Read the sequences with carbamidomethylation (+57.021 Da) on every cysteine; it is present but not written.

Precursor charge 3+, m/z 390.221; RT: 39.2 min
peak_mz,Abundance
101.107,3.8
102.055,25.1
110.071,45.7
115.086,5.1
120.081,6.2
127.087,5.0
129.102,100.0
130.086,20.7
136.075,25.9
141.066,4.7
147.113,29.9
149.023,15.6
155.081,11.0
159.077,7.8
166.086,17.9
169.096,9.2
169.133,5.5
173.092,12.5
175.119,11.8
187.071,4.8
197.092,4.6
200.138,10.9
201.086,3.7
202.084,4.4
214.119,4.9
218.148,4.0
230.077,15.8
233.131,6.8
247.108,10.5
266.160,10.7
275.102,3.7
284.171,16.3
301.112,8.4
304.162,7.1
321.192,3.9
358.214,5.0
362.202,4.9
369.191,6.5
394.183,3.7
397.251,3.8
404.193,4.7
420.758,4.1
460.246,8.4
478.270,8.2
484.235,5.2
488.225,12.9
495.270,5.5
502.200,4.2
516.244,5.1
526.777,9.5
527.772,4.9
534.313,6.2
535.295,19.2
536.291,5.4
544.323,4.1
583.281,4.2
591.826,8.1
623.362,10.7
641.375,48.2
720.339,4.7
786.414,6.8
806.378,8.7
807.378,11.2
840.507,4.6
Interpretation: VNDAKPFIHK
Certainty: 0.99
Formula: C54H85N15O14
Calculated mass: 1167.6400 Da
Intensity explained: 52%
Bond coverage: 8 of 9
Termini: one end was not made by the enzyme
Order not fixed by the main ion series: A4-K5
Marked peaks:
* 101.107 = immonium K
* 110.071 = immonium H
* 120.081 = immonium F
* 129.102 = y1-18
* 130.086 = y1-17
* 147.113 = y1
* 197.092 = b2-17
* 214.119 = b2
* 266.160 = y2-18
* 284.171 = y2
* 301.112 = NDA internal
* 304.162 = b6-18^2+
* 321.192 = y5^2+
* 358.214 = PFI internal
* 397.251 = y3
* 420.758 = y7^2+
* 478.270 = y8^2+
* 495.270 = PFIH internal
* 526.777 = y9-17^2+
* 535.295 = y9^2+
* 544.323 = y4
* 641.375 = y5
* 840.507 = y7

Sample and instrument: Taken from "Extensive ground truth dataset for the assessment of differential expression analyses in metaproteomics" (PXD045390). Digestion of the proteins employed trypsin. Note that the data were acquired on Orbitrap Exploris 480 with HCD fragmentation.